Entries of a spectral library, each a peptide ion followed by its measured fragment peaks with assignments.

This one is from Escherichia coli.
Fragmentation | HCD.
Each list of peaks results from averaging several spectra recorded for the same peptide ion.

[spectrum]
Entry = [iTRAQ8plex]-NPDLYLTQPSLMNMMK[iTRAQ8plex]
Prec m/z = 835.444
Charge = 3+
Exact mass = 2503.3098
#m/e	Rel. Int.	annotation
101.072	21	immonium Q
104.054	12	immonium M
110.073	17
136.077	100	immonium Y
139.088	14
141.095	9
141.104	9
143.102	19
145.102	21
145.111	12
147.110	16
149.118	12
157.098	15	internal-PS-CO
163.113	10
166.103	12
167.083	19	internal-PS-H2O
175.121	15
185.094	19	internal-PS
188.112	8
197.130	11	internal-LT-H2O
201.185	44
203.186	13
205.192	15
213.089	11	internal-PD
215.141	8	internal-LT
219.195	39
221.197	11
223.203	11
230.115	15	internal-TQ
233.133	7
246.093	8	internal-MN
249.162	7
251.144	9
257.095	8
259.096	44
261.102	9
280.168	15	internal-PSL-H2O
298.179	15	internal-PSL
305.212	22	tag ion
316.172	9
323.223	15
360.196	10
372.715	11
404.281	13
419.256	87	b1+
451.319	49	y1+
454.248	7
461.202	7
533.327	10
582.361	31	y2+
631.339	50	b3+
713.403	14	y3+
744.423	78	b4+
809.438	12	y4-H2O+
827.448	21	y4+
879.494	9	a5+
907.490	58	b5+
922.521	10
958.486	13	y5+
1020.578	20	b6+
1103.612	11	b7-H2O+
1231.683	7	b8-H2O+
1249.684	10	b8+
1255.663	22	y8+
Probability: 99%

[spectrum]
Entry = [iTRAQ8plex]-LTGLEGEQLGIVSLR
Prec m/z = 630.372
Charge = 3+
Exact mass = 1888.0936
#m/e	Rel. Int.	annotation
101.072	25	immonium Q
102.056	49	immonium E
110.072	21
129.067	11
130.051	9
136.077	13
139.088	7
141.067	9	internal-TG-H2O
141.094	5
141.104	7
143.101	8
143.119	13	internal-GL-CO
145.101	11
145.111	5
147.109	8
149.118	6
153.110	6
158.094	10	y1-NH3+
159.078	13	internal-TG
159.093	6
166.103	10
169.062	7	internal-EG-H2O
170.046	6
171.114	11	internal-GL
173.130	7	internal-SL-CO
175.120	39	y1+
187.073	29	internal-EG
197.130	6
201.125	7	internal-SL
201.185	18
205.192	7
219.195	17
223.202	5
240.100	10
251.171	5
271.179	8	y2-NH3+
279.682	7
288.206	7	y2+
298.105	7
305.212	17	tag ion
315.132	7	internal-GEQ
323.222	12
358.214	9	y3-NH3+
375.238	23	y3+
390.302	7	a1+
418.297	48	b1+
451.319	15
474.308	35	y4+
501.335	6	b2-H2O+
519.346	14	b2+
558.359	7	b3-H2O+
576.368	45	b3+
587.393	14	y5+
644.415	100	y6+
661.457	10	a4+
689.454	31	b4+
757.500	35	y7+
818.497	29	b5+
868.533	9	y8-NH3+
875.519	20	b6+
885.559	15	y8+
1004.563	19	b7+
1071.625	9	y10+
1132.622	14	b8+
Probability: 99%